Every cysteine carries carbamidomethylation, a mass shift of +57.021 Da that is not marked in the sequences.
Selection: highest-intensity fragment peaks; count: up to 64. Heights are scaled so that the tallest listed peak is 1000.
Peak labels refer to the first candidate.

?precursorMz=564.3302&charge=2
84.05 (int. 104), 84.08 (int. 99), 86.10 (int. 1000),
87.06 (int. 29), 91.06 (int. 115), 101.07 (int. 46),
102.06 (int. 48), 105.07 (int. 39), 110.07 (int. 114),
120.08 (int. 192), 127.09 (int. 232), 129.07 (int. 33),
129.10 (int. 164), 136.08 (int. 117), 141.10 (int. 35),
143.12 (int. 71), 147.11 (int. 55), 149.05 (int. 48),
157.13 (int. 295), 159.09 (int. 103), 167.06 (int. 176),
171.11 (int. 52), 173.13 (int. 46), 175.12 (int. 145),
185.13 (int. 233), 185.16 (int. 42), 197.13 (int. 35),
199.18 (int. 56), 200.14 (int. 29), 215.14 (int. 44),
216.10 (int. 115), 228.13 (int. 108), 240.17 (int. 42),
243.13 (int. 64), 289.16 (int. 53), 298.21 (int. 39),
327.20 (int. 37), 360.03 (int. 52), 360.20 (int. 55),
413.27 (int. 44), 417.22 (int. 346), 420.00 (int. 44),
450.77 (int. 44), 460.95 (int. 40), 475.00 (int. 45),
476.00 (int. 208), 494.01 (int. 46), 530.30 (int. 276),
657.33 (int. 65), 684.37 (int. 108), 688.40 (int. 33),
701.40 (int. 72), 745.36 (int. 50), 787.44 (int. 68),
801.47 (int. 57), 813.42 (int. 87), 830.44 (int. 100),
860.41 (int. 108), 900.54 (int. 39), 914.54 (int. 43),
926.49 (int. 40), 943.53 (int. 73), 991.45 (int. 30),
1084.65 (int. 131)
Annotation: y1 at 175.12, y3 at 289.16, y4 at 360.20, y5 at 417.22, y6 at 530.30, y7 at 701.40, y8 at 830.44, y9 at 943.53, b2 at 185.13, b3 at 298.21, y7-NH3 at 684.37, y8-NH3 at 813.42, a2 at 157.13, internal GA-CO at 101.07, internal GA at 129.07, internal LG-CO at 143.12, internal LG at 171.11, internal LE-CO at 215.14, internal LE at 243.13, Imm-E-H2O at 84.05, Imm-L/I at 86.10, Imm-E at 102.06
Match: ALLEK[Carbamyl]LGAGGR
Estimated confidence: 90%
Monoisotopic mass: 1126.6459 Da
Explained intensity: 51%
Cleavages seen: 8 of 10
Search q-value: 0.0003
Protein: Ribosomal RNA small subunit methyltransferase H (rsmH, Q9HVZ5)
Measured neutral mass: 1126.646 Da
Residues the ladder does not order: A1-L2

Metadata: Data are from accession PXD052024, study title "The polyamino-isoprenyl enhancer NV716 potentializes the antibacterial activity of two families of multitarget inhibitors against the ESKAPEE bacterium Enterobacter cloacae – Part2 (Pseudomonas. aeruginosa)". Material from Pseudomonas aeruginosa BWHPSA046 was analysed. Sample details: strain: PAO1; material: total cell lysate; extract: streptavidin enrichment of desthiobiotin-clicked proteins. enzyme=trypsin. Measured on Q Exactive Plus. Fragment peaks have been charge-reduced to 1+ wherever their charge could be determined.